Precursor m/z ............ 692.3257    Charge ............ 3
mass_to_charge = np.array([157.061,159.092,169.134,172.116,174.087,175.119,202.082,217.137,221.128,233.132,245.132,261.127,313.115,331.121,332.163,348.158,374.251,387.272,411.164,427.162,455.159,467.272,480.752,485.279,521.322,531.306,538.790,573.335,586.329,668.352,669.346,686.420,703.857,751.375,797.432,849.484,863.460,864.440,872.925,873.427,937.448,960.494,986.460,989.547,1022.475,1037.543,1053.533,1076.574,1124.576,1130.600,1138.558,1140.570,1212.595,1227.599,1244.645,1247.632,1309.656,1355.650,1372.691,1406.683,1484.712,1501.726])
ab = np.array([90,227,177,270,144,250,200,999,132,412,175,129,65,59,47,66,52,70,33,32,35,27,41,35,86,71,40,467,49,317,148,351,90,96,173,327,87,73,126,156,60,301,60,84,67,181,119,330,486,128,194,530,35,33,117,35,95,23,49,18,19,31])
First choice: NSEGWEQNGLYEFFRAK
Posterior probability: 99%
Mods: none
Formula: C94H131N25O29
Calculated monoisotopic mass: 2073.9545 Da
Precursor mass error: +0.4 ppm
Explained intensity: 22%
Backbone bonds with an ion: 10 of 16
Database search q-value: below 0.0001
Taxon: Mus musculus
Order not shown by the fragments: N1-S2, G4-W5, G9-L10, E12-F13, R15-K17
Peak assignments:
- 159.092: immonium W
- 174.087: a2
- 202.082: b2
- 313.115: b3-H2O
- 331.121: b3
- 374.251: y3
- 480.752: y7++
- 521.322: y4
- 751.375: y12++
- 797.432: y6
- 872.925: y14++
- 873.427: y14++ isotope
- 937.448: y15++
- 960.494: y7
- 1130.600: y9
- 1244.645: y10
- 1372.691: y11
- 1484.712: y12-NH3

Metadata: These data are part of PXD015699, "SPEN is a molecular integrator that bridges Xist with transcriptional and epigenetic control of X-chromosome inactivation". Origin (species): Mus musculus. Experimental condition: material: nuclear extract; extract: GFP-trap immunoprecipitate. Protease for the digest: trypsin. The instrument was Q Exactive HF-X, and the fragmentation method was HCD.